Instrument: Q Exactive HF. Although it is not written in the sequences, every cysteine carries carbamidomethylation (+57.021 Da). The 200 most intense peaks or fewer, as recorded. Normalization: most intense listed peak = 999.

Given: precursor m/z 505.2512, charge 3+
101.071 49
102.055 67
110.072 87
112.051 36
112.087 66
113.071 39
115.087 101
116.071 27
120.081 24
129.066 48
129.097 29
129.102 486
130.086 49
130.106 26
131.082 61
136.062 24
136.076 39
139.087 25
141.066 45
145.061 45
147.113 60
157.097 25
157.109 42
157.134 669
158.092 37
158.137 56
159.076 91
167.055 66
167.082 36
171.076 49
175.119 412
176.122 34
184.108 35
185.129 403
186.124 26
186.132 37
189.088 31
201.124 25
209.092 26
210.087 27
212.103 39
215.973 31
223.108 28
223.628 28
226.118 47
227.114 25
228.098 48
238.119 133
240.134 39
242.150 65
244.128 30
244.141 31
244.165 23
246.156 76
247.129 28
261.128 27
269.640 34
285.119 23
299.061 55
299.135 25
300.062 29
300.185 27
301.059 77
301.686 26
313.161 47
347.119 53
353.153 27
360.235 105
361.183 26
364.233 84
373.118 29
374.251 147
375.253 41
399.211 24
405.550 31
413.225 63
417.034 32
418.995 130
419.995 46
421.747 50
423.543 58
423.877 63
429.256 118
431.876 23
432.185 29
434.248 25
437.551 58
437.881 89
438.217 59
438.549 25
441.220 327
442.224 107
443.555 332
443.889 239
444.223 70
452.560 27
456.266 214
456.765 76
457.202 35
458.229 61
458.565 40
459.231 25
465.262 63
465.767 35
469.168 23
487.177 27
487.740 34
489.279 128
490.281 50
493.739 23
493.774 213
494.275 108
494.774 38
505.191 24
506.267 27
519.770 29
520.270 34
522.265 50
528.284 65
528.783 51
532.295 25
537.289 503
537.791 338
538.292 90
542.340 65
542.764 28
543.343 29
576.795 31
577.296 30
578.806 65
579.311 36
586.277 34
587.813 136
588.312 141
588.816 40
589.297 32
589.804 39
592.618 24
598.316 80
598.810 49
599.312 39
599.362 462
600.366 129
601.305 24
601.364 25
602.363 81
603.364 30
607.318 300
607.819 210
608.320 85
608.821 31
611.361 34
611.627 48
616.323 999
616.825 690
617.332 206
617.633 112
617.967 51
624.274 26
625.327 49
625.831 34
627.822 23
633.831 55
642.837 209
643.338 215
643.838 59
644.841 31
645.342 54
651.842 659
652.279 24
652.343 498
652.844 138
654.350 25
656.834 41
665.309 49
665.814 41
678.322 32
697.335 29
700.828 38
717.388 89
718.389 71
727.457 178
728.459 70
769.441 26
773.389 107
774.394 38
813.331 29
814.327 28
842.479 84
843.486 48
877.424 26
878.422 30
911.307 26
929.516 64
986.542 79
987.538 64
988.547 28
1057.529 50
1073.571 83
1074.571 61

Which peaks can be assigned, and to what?
int. AG-CO (101.071), imm(R-NH3) (112.087), int. AG (129.066), int. GT-CO (131.082), int. GT-H2O (141.066), int. SG (145.061), y1-H2O+ (157.109), a2+ (157.134), y1-NH3+ (158.092), a2+ M+1 (158.137), int. GT (159.076), int. TS-H2O (171.076), y1+ (175.119), y1+ M+1 (176.122), b2+ (185.129), int. KG (186.124), b2+ M+1 (186.132), int. TS (189.088), b3+ (242.150), int. DK (244.128), y6-H3PO4++ (300.185), int. SGSD (347.119), y3+ (360.235), y7-H3PO4++ (364.233), y7++ (413.225), y8-H3PO4++ (421.747), y4-H3PO4+ (429.256), y9-H3PO4++ (465.262), y9-H3PO4++ M+1 (465.767), y10-H3PO4++ (493.774), y10-H3PO4++ M+1 (494.275), y10-H3PO4++ M+2 (494.774), y11-H3PO4++ (537.289), y11-H3PO4++ M+1 (537.791), y11-H3PO4++ M+2 (538.292), y5-H3PO4+ (542.340), y10++ (542.764), y5-H3PO4+ M+1 (543.343), y11++ (586.277), y12-H3PO4++ (587.813), y12-H3PO4++ M+1 (588.312), y12-H3PO4++ M+2 (588.816), y6-H3PO4+ (599.362), y6-H3PO4+ M+1 (600.366), y6-H3PO4+ M+2 (601.364), y13-H3PO4++ (616.323), y13-H3PO4++ M+1 (616.825), y13-H3PO4++ M+2 (617.332), y14-H3PO4++ (651.842), y14-H3PO4++ M+1 (652.343), y14-H3PO4++ M+2 (652.844), y13++ (665.309), y13++ M+1 (665.814), y6+ (697.335), y14++ (700.828), y7-H3PO4+ (727.457), y7-H3PO4+ M+1 (728.459), y8-H3PO4+ (842.479), y8-H3PO4+ M+1 (843.486), y9-H3PO4+ (929.516), y10-H3PO4+ (986.542), y10-H3PO4+ M+1 (987.538), y10-H3PO4+ M+2 (988.547), y11-H3PO4+ (1073.571), y11-H3PO4+ M+1 (1074.571)

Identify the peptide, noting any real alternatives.
LAGTSGSDKGLS[Phospho]GKR, 0.99